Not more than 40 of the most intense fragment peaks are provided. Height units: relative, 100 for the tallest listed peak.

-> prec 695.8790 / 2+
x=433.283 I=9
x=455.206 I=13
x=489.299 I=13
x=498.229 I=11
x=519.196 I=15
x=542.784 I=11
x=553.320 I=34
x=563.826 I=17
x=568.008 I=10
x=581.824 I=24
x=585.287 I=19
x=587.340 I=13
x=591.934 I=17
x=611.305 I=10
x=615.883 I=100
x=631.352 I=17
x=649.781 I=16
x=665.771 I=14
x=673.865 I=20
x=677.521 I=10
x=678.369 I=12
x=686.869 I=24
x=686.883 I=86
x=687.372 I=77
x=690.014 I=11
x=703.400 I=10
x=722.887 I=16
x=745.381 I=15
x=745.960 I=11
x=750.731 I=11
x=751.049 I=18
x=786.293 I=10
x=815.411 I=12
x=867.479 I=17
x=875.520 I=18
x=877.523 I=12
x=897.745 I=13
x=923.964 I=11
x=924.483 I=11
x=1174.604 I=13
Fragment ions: 433.283 -> y4; 498.229 -> b5-H2O; 581.824 -> y11^2; 631.352 -> y12^2; 686.869 -> p-H2O^2; 687.372 -> p-NH3^2; 875.520 -> y8
Peptide call: EVGTETIIDKSKA - high
Mods: none | Formula: C59H103N15O23 | Calculated monoisotopic mass: 1389.7351 Da | Matched intensity: 22% | Cleavages seen: 4 of 12 | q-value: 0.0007 | Protein: Hydroxymethylglutaryl-CoA synthase, mitochondrial (Hmgcs2, P54869) | Neutral mass: 1389.743 Da | Order not shown by the fragments: G3-E5, T6-D9, K10-A13

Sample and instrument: Sample origin: Mus musculus. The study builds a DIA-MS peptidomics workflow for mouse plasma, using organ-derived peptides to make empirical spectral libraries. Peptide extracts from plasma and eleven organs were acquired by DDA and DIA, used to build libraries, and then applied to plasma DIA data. Sample details: material: liver; extract: endogenous peptide extract. The peptides were not produced by a protease digestion step. The experiment used timsTOF HT as its mass spectrometer.